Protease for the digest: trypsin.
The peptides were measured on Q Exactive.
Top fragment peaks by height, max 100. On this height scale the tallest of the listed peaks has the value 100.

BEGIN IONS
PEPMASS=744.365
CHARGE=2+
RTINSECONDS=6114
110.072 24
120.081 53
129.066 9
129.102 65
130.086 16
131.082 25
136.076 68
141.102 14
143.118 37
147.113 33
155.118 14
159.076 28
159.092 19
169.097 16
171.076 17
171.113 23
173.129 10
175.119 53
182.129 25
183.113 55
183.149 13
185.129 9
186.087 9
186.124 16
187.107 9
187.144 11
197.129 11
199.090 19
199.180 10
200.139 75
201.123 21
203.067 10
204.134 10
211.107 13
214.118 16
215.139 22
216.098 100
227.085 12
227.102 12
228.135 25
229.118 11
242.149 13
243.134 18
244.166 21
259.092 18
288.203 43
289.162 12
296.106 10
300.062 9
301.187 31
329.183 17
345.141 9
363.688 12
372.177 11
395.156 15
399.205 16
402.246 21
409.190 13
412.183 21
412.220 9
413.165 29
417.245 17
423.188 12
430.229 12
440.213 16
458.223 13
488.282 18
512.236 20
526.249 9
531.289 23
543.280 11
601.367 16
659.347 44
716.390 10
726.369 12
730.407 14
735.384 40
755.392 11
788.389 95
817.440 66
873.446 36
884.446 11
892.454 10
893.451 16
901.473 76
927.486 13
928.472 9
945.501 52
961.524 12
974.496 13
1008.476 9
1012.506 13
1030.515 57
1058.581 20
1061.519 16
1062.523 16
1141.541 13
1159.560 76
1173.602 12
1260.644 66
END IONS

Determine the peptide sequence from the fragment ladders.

Precursor m/z = 744.365, charge = 2+, neutral mass = 1486.715 Da.

The y ladder begins at 19.018 (water plus a proton) and is read from the C-terminus:
y1 175.119: +156.101 = R
y2 289.162: +114.043 = N
y3 402.246: +113.084 = L/I
y4 531.289: +129.043 = E
y5 659.347: +128.058 = Q
y6 788.389: +129.042 = E
y7 901.473: +113.084 = L/I
y8 1030.515: +129.042 = E
y9 1159.560: +129.045 = E
Delta (MH+ - last y): 328.16 = a gap (residues unknown)

Reading the b ions from the N-terminus, with a proton (1.007) as the start:
b2 159.076: +158.069 = a mass that would fit A + S, or G + T
b3 216.098: +57.022 = G
b4 329.183: +113.085 = L/I
b5 458.223: +129.040 = E

Reading, N- to C-terminus: (158.069 Da)GLEELEQELNR (unresolved stretches are given as masses). Leu and Ile weigh the same, so both are written L.

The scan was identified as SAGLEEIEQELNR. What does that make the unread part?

The gap of 158.069 is SA, calculated 158.069.
Calculated mass 1486.726 Da; observed 1486.715 Da.

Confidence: strong
Explained peaks:
- a2, 131.082
- b2, 159.076
- y1, 175.119
- b3, 216.098
- int AGL, 242.149
- y2, 289.162
- a4, 301.187
- b4, 329.183
- int LEE, 372.177
- y3, 402.246
- a5, 430.229
- b5-18, 440.213
- b5, 458.223
- y4, 531.289
- y5, 659.347
- y6, 788.389
- y7-17, 884.446
- y7, 901.473
- y8-18, 1012.506
- y8, 1030.515
- y9-18, 1141.541
- y9, 1159.560